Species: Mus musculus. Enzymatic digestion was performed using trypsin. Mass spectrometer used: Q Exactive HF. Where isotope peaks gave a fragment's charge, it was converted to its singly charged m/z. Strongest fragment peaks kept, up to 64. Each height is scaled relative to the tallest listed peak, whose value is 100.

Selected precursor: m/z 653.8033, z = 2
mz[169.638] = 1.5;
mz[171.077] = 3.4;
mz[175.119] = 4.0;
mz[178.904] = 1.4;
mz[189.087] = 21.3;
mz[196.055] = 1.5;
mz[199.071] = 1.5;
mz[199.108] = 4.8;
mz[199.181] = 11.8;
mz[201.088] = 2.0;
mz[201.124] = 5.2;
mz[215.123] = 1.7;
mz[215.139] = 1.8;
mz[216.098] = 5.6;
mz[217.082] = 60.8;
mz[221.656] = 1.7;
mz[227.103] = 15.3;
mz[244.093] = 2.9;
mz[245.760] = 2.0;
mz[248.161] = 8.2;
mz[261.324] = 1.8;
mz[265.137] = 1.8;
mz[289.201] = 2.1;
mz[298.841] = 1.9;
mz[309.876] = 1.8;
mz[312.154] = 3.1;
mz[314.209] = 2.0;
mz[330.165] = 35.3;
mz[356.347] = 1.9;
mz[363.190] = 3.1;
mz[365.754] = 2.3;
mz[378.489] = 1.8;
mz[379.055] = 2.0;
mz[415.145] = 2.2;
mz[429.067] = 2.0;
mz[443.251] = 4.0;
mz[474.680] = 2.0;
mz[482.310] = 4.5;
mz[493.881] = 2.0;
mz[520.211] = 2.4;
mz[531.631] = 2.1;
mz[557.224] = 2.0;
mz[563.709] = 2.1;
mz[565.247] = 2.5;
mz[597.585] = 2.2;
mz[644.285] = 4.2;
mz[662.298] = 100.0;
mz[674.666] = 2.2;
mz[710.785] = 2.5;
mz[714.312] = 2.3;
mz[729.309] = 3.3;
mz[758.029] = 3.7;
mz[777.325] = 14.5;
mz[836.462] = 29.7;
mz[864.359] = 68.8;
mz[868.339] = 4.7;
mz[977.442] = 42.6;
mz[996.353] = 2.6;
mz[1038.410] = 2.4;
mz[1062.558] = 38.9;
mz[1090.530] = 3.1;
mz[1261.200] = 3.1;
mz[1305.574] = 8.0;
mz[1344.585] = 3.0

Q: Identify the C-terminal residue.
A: That is lysine (K).

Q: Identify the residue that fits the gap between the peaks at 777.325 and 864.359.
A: The step is 87.034; serine (S) has residue mass 87.032 and matches it.

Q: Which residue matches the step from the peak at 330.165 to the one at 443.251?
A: The match is leucine or isoleucine (L/I): gap 113.086, residue mass 113.084.

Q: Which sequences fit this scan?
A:
  SEILSDPSDDTK (confidence 99%)

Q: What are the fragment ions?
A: 662.30 is y6, 864.36 is y8, 217.08 is b2, 977.44 is y9, 330.17 is b3, 189.09 is a2, 777.33 is y7, 248.16 is y2, 201.12 is internal LS, 644.29 is y6-H2O, 443.25 is b4, 1090.53 is y10, 363.19 is y3, 312.15 is b3-H2O, 565.25 is y5, 415.15 is internal DPSD, 314.21 is internal ILS, 199.07 is b2-H2O

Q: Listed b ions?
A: b2, b3 and b4.

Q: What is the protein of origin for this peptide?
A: Desmoplakin (Dsp, E9Q557), residues 2414 to 2425.

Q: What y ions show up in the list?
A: y2, y3, y5, y6, y7, y8, y9 and y10.

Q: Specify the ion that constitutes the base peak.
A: Ion: y6. m/z: 662.298. Corresponds to the last 6 residues (PSDDTK), charge 1+.